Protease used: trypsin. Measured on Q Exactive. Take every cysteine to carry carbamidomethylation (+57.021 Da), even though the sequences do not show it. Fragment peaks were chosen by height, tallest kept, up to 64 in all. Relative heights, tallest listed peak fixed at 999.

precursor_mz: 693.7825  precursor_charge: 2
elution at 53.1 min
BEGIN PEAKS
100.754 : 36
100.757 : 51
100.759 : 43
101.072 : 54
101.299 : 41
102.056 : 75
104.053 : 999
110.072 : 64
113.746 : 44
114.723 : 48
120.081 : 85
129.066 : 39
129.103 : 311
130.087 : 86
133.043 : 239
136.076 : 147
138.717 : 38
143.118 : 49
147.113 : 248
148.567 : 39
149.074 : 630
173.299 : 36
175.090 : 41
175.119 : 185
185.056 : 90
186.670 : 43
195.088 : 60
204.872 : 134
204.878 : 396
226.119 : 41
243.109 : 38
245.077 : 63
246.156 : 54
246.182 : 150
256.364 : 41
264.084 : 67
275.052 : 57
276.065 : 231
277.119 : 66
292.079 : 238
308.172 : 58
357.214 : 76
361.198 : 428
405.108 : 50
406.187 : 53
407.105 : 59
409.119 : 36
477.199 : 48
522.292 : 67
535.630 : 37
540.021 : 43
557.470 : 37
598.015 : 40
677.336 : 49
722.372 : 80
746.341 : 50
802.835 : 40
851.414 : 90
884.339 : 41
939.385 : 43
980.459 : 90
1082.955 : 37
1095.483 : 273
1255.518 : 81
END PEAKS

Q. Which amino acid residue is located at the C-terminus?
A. Lysine, written K.

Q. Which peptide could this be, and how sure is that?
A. MCDEEAEFEVK
Posterior probability: 99%

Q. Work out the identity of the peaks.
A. 102.056 (imm. E), 104.053 (imm. M), 120.081 (imm. F), 129.103 (y1-H2O), 130.087 (y1-NH3), 133.043 (imm. C(cam)), 147.113 (y1), 246.182 (y2), 264.084 (a2), 292.079 (b2), 357.214 (y3-H2O), 405.108 (int(CDE)), 407.105 (b3), 477.199 (int(EAEF)), 522.292 (y4), 722.372 (y6), 851.414 (y7), 980.459 (y8), 1095.483 (y9), 1255.518 (y10)

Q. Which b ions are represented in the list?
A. b2 and b3.